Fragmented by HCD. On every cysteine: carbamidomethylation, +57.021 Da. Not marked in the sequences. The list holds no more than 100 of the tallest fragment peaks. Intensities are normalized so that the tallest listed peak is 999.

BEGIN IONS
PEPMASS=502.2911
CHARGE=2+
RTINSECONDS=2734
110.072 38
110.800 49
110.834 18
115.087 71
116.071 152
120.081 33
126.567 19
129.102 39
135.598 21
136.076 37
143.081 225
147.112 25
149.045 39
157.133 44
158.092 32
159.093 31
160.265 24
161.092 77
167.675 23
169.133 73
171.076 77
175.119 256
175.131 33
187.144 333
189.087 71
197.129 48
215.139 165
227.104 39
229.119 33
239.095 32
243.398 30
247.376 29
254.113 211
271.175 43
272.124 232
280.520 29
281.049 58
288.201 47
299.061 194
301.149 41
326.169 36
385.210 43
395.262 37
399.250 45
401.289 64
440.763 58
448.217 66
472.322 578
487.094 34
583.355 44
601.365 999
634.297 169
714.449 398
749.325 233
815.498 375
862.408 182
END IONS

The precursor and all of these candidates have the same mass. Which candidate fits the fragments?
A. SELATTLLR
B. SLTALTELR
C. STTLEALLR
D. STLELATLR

C

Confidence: 0.99
Fragment annotation: 158.09: y1-NH3, 161.09: a2, 171.08: b2-H2O, 175.12: y1, 187.14: int TL-CO, 189.09: b2, 197.13: int TL-H2O, 215.14: int TL, 271.18: y2-NH3, 272.12: b3-H2O, 288.20: y2, 385.21: b4-H2O, 399.25: y7-H2O^2+, 401.29: y3, 472.32: y4, 583.36: y5-H2O, 601.37: y5, 714.45: y6, 815.50: y7